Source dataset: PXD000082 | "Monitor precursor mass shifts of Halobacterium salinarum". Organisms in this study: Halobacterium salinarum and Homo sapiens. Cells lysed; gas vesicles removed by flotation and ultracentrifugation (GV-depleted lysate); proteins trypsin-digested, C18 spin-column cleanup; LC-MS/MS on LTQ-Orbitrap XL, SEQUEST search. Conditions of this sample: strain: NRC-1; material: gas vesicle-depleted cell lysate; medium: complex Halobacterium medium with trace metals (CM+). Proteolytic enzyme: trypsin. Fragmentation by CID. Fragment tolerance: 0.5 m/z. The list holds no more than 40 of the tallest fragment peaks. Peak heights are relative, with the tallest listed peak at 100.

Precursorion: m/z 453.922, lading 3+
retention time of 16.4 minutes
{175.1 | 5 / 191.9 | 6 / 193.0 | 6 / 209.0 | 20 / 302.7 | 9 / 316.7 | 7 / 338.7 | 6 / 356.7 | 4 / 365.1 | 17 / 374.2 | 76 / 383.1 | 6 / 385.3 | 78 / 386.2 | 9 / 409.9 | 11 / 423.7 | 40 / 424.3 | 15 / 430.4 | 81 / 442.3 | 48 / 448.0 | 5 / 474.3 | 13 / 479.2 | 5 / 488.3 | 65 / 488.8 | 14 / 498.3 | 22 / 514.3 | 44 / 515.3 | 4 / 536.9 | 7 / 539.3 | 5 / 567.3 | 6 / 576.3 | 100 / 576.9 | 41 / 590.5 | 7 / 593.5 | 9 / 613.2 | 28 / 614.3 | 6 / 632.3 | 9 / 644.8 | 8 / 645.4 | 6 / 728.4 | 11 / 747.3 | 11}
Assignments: y1 at 175.1, b2 at 209.0, b6++ at 316.7, b3 at 365.1, b7++ at 374.2, y3 at 385.3, y3 iso1 at 386.2, b8++ at 423.7, y11+++ at 430.4, b9-H2O++ at 479.2, b9++ at 488.3, y9++ at 498.3, y4 at 514.3, y4 iso1 at 515.3, b10++ at 536.9, y10-H2O++ at 567.3, y10++ at 576.3, b11++ at 593.5, y5 at 613.2, b6 at 632.3, y11++ at 644.8, y6 at 728.4, b7 at 747.3
Candidate sequences:
- AHRPGLDVEPIR (99%)
PTMs: none
Calculated monoisotopic mass: 1358.7419 Da
Intensity explained: 76%
Bond coverage: 9 of 11
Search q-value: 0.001
Protein's organism: Halobacterium salinarum
Specificity: one end was not made by the enzyme
Residues the ladder does not order: P4-L6